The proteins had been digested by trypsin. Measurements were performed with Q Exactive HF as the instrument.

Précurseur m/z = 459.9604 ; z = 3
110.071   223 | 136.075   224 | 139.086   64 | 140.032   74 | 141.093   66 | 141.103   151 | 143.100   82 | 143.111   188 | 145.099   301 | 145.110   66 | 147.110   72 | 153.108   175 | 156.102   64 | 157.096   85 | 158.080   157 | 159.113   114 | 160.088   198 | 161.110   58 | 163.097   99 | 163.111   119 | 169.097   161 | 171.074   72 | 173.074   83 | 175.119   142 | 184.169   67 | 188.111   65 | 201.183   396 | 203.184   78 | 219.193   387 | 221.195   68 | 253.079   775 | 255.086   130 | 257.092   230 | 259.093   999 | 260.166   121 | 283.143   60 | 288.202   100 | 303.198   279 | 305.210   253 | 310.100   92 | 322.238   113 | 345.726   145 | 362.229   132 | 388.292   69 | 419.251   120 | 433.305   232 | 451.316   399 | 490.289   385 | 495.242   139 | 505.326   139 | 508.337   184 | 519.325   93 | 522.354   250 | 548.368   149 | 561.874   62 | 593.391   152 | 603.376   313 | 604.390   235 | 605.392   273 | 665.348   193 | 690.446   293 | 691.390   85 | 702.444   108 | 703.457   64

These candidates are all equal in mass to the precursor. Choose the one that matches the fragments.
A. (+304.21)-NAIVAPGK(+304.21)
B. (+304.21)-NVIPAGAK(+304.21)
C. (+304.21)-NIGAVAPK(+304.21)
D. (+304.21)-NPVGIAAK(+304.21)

(+304.21)-NAIVAPGK(+304.21) (A). Ion types: b and y; matched: 8 for A, 3 for B, 3 for C and 4 for D.

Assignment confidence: 0.99
Assigned peaks:
  303.20 y3++
  305.21 cleaved tag
  419.25 b1
  433.31 y1-H2O
  451.32 y1
  490.29 b2
  508.34 y2
  603.38 b3
  605.39 y3
  702.44 b4